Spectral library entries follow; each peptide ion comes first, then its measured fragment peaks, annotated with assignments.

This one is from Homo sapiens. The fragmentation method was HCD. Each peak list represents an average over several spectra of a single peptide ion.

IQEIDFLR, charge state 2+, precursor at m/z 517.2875
120.0803 2 Imm-F
129.1017 2
131.1173 11
175.1182 7 y1
208.0960 2
214.1542 2 a2
215.1382 1 int. EI-CO
225.1225 8 b2-NH3
240.0970 1 int. QE-H2O
241.0809 1
242.1490 16 b2
243.1331 1 int. EI
258.1077 3 int. QE
271.1755 1 y2-NH3
288.2022 3 y2
326.1704 1
332.1942 1 y5++
354.1646 2 b3-NH3
371.1918 6 b3
435.2704 17 y3
442.7344 1
451.7391 19 y7-H2O++
460.7449 1 y7++
469.1918 2
505.2291 1 int. EIDF
550.2971 19 y4
663.3809 24 y5
774.4129 6 y6-H2O
792.4230 100 y6
885.4457 1
902.4702 3 y7-H2O
903.4556 23 y7-NH3
920.4812 21 y7
Match confidence: 0.99